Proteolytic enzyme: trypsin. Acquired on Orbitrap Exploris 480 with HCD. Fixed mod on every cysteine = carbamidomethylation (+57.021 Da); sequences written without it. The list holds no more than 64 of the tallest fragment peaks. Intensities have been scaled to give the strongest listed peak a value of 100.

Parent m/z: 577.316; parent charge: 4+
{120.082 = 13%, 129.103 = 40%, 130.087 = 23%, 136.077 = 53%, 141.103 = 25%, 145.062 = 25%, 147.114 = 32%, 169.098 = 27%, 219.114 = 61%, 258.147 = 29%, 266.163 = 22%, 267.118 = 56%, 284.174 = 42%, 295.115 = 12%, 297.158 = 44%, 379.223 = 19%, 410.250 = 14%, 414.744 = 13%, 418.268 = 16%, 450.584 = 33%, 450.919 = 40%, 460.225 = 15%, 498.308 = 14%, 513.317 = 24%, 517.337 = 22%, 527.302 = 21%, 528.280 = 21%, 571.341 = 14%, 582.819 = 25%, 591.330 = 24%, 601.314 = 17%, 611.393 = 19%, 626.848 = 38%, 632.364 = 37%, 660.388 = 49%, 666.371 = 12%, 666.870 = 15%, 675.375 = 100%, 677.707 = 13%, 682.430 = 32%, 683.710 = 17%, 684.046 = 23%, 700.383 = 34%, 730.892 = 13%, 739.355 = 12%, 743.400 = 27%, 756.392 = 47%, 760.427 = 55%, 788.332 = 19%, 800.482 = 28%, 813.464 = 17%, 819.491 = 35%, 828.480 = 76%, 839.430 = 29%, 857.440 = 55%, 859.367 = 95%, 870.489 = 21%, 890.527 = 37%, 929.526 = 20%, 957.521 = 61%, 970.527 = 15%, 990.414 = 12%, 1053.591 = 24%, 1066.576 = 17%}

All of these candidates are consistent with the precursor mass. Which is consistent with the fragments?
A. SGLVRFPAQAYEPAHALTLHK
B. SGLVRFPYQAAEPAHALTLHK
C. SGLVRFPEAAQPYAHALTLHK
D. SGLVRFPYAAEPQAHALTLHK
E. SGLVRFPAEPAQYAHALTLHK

Result: E, SGLVRFPAEPAQYAHALTLHK.

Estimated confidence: confident, 99%
Assigned peaks: 675.375 -> y(12) 2+, 828.480 -> b(8), 957.521 -> b(9), 136.077 -> immonium Y, 660.388 -> b(6), 297.158 -> int(PAQ), 284.174 -> y(2), 129.103 -> y(1)-H2O, 450.919 -> y(12) 3+ isotope, 626.848 -> y(11) 2+, 890.527 -> y(8), 819.491 -> y(7), 450.584 -> y(12) 3+, 147.114 -> y(1), 682.430 -> y(6), 258.147 -> b(3), 839.430 -> b(16)-H2O 2+, 800.482 -> a(8), 169.098 -> int(PA), 141.103 -> int(PA-CO), 145.062 -> b(2), 582.819 -> y(10)-NH3 2+, 591.330 -> y(10) 2+, 1053.591 -> y(9), 513.317 -> b(5), 130.087 -> y(1)-NH3, 684.046 -> y(18) 3+ isotope, 266.163 -> y(2)-H2O, 527.302 -> y(9) 2+, 929.526 -> a(9), 611.393 -> y(5), 379.223 -> b(7) 2+, 683.710 -> y(18) 3+, 666.870 -> y(12)-H2O 2+ isotope, 460.225 -> int(PAQY), 498.308 -> y(4), 410.250 -> y(7) 2+, 730.892 -> y(13)-H2O 2+, 120.082 -> immonium F, 414.744 -> b(8) 2+, 666.371 -> y(12)-H2O 2+